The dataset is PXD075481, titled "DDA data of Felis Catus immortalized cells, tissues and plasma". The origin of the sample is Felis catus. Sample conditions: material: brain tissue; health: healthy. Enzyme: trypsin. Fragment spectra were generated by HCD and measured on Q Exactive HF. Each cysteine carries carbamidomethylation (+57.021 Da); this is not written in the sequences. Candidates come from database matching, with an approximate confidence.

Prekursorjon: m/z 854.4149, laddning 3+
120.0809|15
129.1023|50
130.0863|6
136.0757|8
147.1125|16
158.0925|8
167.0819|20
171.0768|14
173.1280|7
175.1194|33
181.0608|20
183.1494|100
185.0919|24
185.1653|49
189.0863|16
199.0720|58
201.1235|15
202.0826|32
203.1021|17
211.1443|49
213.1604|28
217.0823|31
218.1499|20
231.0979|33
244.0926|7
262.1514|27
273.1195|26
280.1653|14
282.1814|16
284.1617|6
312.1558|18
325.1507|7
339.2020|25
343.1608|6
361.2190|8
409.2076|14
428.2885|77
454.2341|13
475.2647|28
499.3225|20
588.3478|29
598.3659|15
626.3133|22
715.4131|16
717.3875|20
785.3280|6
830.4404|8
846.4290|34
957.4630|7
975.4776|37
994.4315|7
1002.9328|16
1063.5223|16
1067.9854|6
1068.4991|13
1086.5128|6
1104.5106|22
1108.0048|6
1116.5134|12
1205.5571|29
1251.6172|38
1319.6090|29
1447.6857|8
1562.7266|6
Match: ESLPLQDTDDKNTEEEELNVSR, probability 99%
Mods: none
Molecular formula: C104H169N29O46
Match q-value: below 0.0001
Protein match: Ankyrin 2 (ANK2, A0ABI7Y0V4)
Peak assignments:
120.0809|15 = ?
129.1023|50 = ?
130.0863|6 = ?
136.0757|8 = ?
147.1125|16 = ?
158.0925|8 = y1-NH3
167.0819|20 = ?
171.0768|14 = ?
173.1280|7 = ?
175.1194|33 = y1
181.0608|20 = ?
183.1494|100 = ?
185.0919|24 = ?
185.1653|49 = ?
189.0863|16 = a2
199.0720|58 = b2-H2O
201.1235|15 = ?
202.0826|32 = ?
203.1021|17 = ?
211.1443|49 = ?
213.1604|28 = ?
217.0823|31 = b2
218.1499|20 = ?
231.0979|33 = ?
244.0926|7 = ?
262.1514|27 = y2
273.1195|26 = ?
280.1653|14 = ?
282.1814|16 = ?
284.1617|6 = ?
312.1558|18 = b3-H2O
325.1507|7 = ?
339.2020|25 = PLQ internal
343.1608|6 = ?
361.2190|8 = y3
409.2076|14 = b4-H2O
428.2885|77 = ?
454.2341|13 = ?
475.2647|28 = y4
499.3225|20 = ?
588.3478|29 = y5
598.3659|15 = ?
626.3133|22 = ?
715.4131|16 = ?
717.3875|20 = y6
785.3280|6 = ?
830.4404|8 = ?
846.4290|34 = y7
957.4630|7 = y8-H2O
975.4776|37 = y8
994.4315|7 = ?
1002.9328|16 = y17-NH3(2+)
1063.5223|16 = ?
1067.9854|6 = y18(2+)
1068.4991|13 = ?
1086.5128|6 = y9-H2O
1104.5106|22 = y9
1108.0048|6 = y19-NH3(2+)
1116.5134|12 = y19(2+)
1205.5571|29 = y10
1251.6172|38 = ?
1319.6090|29 = y11
1447.6857|8 = y12
1562.7266|6 = y13